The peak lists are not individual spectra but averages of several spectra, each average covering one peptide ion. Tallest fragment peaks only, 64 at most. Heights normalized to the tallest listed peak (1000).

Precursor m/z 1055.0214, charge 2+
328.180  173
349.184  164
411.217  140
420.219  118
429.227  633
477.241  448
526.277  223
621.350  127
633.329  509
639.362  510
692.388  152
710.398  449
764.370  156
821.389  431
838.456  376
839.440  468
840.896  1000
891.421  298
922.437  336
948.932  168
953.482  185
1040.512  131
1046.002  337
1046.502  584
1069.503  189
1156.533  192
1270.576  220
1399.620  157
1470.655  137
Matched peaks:
m/z 328.18: b3+
m/z 349.18: y3+
m/z 411.22: b4-H2O+
m/z 420.22: y4+
m/z 429.23: b4+
m/z 477.24: y5+
m/z 526.28: b5+
m/z 621.35: b6-H2O+
m/z 633.33: y7+
m/z 639.36: b6+
m/z 692.39: b7-H2O+
m/z 710.40: b7+
m/z 764.37: y8+
m/z 821.39: y9+
m/z 839.44: b8+
m/z 840.90: y17++
m/z 891.42: y18++
m/z 922.44: y10+
m/z 948.93: y19++
m/z 953.48: b9+
m/z 1040.51: b10+
m/z 1046.00: prec-H2O++
m/z 1046.50: prec-NH3++
m/z 1069.50: y11+
m/z 1156.53: y12+
m/z 1270.58: y13+
m/z 1399.62: y14+
m/z 1470.66: y15+
Top hit: VLDTPIAENSFTGMGVGAAMK, 99%
Order not shown by the fragments: V1-L2, G15-V16, A19-K21

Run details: The sample under study is from Zea mays. Ion dissociation was performed by CID.